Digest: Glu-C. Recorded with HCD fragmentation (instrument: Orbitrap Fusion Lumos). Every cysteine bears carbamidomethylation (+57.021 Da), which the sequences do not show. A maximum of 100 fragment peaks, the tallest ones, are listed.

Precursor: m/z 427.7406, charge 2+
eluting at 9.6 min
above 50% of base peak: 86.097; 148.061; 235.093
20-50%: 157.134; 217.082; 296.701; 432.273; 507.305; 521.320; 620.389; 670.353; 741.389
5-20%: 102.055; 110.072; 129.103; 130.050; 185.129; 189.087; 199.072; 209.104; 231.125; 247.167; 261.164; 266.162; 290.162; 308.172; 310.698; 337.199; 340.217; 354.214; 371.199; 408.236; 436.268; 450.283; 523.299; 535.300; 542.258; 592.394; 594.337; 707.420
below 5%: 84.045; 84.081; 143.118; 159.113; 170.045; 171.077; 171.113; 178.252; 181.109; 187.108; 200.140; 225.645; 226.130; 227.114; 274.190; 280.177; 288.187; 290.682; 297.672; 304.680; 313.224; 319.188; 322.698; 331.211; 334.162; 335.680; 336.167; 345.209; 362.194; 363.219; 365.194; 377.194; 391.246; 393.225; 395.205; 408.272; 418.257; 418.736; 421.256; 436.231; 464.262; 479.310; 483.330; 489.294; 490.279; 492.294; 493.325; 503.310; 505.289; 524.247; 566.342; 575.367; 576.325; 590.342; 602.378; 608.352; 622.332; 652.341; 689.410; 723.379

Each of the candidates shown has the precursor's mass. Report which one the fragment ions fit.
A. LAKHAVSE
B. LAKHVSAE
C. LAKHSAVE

LAKHAVSE, labeled A.

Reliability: 99%
Ions assigned:
* 235.093 = y2
* 86.097 = Imm-L/I
* 148.061 = y1
* 521.320 = b5
* 157.134 = a2
* 620.389 = b6
* 217.082 = y2-H2O
* 741.389 = y7
* 432.273 = b4-H2O
* 670.353 = y6
* 209.104 = int(HA)
* 436.268 = int(KHAV)
* 371.199 = y7(2+)
* 308.172 = int(HAV)
* 542.258 = y5
* 185.129 = b2
* 130.050 = y1-H2O
* 102.055 = Imm-E
* 337.199 = int(AKH)
* 408.236 = int(AKHA)
* 592.394 = a6
* 354.214 = b7(2+)
* 310.698 = b6(2+)
* 110.072 = Imm-H
* 261.164 = b5(2+)
* 450.283 = b4
* 266.162 = int(KH)
* 707.420 = b7
* 493.325 = a5
* 84.045 = Imm-E-H2O
* 602.378 = b6-H2O
* 200.140 = int(AK)
* 187.108 = int(VS)
* 723.379 = y7-H2O
* 84.081 = Imm-K-NH3
* 418.736 = precursor-H2O(2+)
* 503.310 = b5-H2O
* 395.205 = int(HAVS)
* 143.118 = int(AV-CO)
* 652.341 = y6-H2O
* 689.410 = b7-H2O
* 335.680 = y6(2+)
* 524.247 = y5-H2O
* 345.209 = b7-H2O(2+)
* 181.109 = int(HA-CO)
* 225.645 = b4(2+)
* 313.224 = b3
* 171.113 = int(AV)
* 362.194 = y7-H2O(2+)
* 334.162 = y3
* 159.113 = int(VS-CO)